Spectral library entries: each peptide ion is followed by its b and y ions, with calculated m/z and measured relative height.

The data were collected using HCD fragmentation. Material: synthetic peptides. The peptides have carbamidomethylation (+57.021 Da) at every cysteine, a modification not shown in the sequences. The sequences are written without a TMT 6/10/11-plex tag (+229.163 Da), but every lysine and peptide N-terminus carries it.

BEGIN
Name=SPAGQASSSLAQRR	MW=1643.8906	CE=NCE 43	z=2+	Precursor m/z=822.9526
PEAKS
175.119: 999 [y_1]
317.202: 749 [b_1]
331.220: 90 [y_2]
414.255: 30 [b_2]
485.292: 120 [b_3]
542.314: 120 [b_4]
580.810: 20 [y_11++]
664.855: 100 [y_13++]
670.372: 190 [b_5]
735.897: 100 [b_13++]
741.409: 100 [b_6]
828.441: 50 [b_7]
915.473: 60 [b_8]
1002.505: 90 [b_9]
1115.589: 50 [b_10]
1186.627: 40 [b_11]
1314.685: 30 [b_12]
1328.703: 30 [y_13]
1470.786: 80 [b_13]
END

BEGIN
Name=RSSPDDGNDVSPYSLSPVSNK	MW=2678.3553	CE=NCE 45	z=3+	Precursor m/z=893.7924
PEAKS
280.671: 30 [b_3++]
329.198: 30 [b_4++]
376.276: 659 [y_1]
386.271: 240 [b_1]
386.711: 999 [b_5++]
444.225: 559 [b_6++]
472.735: 40 [b_7++]
487.298: 50 [y_7++]
490.319: 270 [y_2]
529.757: 130 [b_8++]
560.335: 170 [b_3]
577.351: 819 [y_3]
587.270: 849 [b_9++]
636.805: 100 [b_10++]
657.388: 60 [b_4]
676.419: 220 [y_4]
680.321: 70 [b_11++]
772.415: 569 [b_5]
773.472: 440 [y_5]
860.504: 130 [y_6]
887.442: 310 [b_6]
944.464: 40 [b_7]
1058.506: 40 [b_8]
1060.620: 30 [y_8]
1173.533: 260 [b_9]
1272.602: 30 [b_10]
END

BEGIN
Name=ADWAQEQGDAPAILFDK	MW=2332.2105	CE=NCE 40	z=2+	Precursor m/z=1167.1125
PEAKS
301.207: 150 [b_1]
376.276: 619 [y_1]
416.234: 999 [b_2]
491.303: 130 [y_2]
602.314: 310 [b_3]
638.371: 160 [y_3]
673.351: 290 [b_4]
751.455: 140 [y_4]
801.409: 200 [b_5]
864.539: 50 [y_5]
930.452: 120 [b_6]
935.576: 10 [y_6]
1032.629: 90 [y_7]
1058.510: 40 [b_7]
1103.666: 40 [y_8]
1115.532: 20 [b_8]
1230.559: 100 [b_9]
1275.715: 10 [y_10]
1301.596: 20 [b_10]
END

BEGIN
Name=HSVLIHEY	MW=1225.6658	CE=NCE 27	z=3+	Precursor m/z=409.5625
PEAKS
182.081: 330 [y_1]
184.118: 290 [b_1++]
227.634: 380 [b_2++]
277.168: 190 [b_3++]
311.124: 60 [y_2]
333.710: 270 [b_4++]
337.679: 60 [y_5++]
367.229: 829 [b_1]
390.252: 70 [b_5++]
448.183: 799 [y_3]
454.261: 949 [b_2]
458.782: 280 [b_6++]
523.303: 140 [b_7++]
553.330: 539 [b_3]
561.267: 390 [y_4]
666.414: 859 [b_4]
674.351: 709 [y_5]
773.419: 90 [y_6]
779.498: 999 [b_5]
860.451: 40 [y_7]
END